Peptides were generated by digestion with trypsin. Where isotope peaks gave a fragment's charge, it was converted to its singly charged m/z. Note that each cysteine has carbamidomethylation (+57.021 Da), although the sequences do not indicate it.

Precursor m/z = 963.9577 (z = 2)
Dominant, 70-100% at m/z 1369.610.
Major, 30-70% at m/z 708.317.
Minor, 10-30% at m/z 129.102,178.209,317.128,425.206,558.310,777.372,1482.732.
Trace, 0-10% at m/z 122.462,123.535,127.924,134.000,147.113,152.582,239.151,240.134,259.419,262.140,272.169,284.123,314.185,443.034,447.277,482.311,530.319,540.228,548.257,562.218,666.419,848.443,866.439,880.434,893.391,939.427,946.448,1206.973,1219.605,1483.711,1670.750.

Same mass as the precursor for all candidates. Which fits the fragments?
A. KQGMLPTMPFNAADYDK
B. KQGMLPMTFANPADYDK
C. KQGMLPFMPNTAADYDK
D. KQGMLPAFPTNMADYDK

Option B.

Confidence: almost certain, 99%
Peaks accounted for:
147.113: y1
262.140: y2
425.206: y3
540.228: y4
708.317: y6
893.391: y8
1369.610: y12
1670.750: y15
314.185: b3
558.310: b5
1219.605: b11
129.102: y1-H2O
239.151: b2-H2O
240.134: b2-NH3
284.123: internal-PAD
317.128: internal-QGM
548.257: internal-PMTFA
562.218: internal-PADYD